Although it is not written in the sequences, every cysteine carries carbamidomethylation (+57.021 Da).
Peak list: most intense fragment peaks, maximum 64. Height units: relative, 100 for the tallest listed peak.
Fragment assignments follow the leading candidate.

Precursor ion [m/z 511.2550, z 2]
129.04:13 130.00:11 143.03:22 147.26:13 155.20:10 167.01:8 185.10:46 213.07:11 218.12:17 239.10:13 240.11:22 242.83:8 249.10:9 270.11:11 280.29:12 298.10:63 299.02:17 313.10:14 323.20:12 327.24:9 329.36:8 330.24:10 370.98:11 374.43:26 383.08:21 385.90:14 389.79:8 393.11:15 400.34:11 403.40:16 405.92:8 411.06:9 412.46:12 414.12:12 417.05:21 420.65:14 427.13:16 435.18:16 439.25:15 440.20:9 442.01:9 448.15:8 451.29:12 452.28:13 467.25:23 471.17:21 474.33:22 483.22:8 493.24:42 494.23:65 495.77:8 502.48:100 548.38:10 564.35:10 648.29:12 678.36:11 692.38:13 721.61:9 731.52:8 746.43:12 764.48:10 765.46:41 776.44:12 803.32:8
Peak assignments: 185.10 = y(1)+ | 298.10 = y(2)+ | 435.18 = y(3)+ | 564.35 = y(4)+ | 678.36 = y(5)+ | 765.46 = y(6)+ | 167.01 = y(1)-H2O+ | 239.10 = b(2)-H2O+ | 240.11 = b(2)-NH3+ | 502.48 = precursor-H2O++
First choice: QQSNEHLR(+10)
Chance of being right: 99%
Calculated monoisotopic mass: 1020.4976 Da
Precursor error: -2.1 ppm
Matched intensity: 30%
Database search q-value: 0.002
Protein match: Alpha-actinin-4 (ACTN4, O43707)
Observed mass: 1020.495 Da

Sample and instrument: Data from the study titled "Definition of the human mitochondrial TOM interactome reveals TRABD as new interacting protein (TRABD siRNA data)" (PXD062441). The sample originates from Homo sapiens. Peptides were generated by digestion with trypsin. The mass spectrometer used was Orbitrap Ascend, with HCD as the fragmentation method. Fragment tolerance: 0.5 m/z.